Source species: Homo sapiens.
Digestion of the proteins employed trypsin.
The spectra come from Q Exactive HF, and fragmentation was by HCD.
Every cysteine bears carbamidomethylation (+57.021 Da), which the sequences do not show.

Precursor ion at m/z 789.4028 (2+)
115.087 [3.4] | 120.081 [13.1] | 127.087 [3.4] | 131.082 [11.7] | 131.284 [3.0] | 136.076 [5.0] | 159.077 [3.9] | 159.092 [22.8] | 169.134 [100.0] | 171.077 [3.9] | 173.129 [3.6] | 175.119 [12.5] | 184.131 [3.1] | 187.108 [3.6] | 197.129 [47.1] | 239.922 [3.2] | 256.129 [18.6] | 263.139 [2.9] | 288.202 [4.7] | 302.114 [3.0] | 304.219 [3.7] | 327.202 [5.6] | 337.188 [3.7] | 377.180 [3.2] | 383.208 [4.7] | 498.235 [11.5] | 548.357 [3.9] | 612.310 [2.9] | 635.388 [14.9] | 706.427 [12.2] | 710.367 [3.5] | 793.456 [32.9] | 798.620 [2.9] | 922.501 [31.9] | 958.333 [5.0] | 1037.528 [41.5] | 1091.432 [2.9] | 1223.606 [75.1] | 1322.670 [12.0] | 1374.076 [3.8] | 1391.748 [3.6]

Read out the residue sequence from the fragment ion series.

The precursor appears at m/z 789.4028 with charge 2+; its neutral mass is 1576.791 Da.

With water plus a proton (19.018) as the starting point, the y ladder from the C-terminus reads:
y1 175.119: +156.101 = R
y2 288.202: +113.083 = L/I
y4 548.357: +260.155 = a gap that may be F + L/I (this step gives no order)
y5 635.388: +87.031 = S
y6 706.427: +71.039 = A
y7 793.456: +87.029 = S
y8 922.501: +129.045 = E
y9 1037.528: +115.027 = D
y10 1223.606: +186.078 = W
y11 1322.670: +99.064 = V
Mass difference, last y ion to MH+: 255.13 = a gap, not read here

For the b series, read from the N-terminus and start from a proton (1.007):
b2 159.077: +158.070 = a gap that may be A + S, or G + T (this step gives no order)
b3 256.129: +97.052 = P

What the steps support is [158.070 Da]PVWDESAS[260.155 Da]LR; they leave the rest open. I and L are not distinguished.

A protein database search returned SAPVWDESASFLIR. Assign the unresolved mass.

158.070: SA, 158.069 by calculation
260.155: FL, 260.152 by calculation
Its calculated mass is 1576.789 Da, and the precursor gives 1576.791.

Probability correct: 99%
Marked peaks:
120.081: immonium F
131.082: a2
159.077: b2
159.092: immonium W
169.134: internal PV-28
175.119: y1
197.129: internal PV
256.129: b3
288.202: y2
302.114: internal WD
337.188: b4-18
383.208: internal PVW
498.235: internal PVWD
548.357: y4
612.310: y10^2
635.388: y5
706.427: y6
710.367: y12^2
793.456: y7
922.501: y8
1037.528: y9
1223.606: y10
1322.670: y11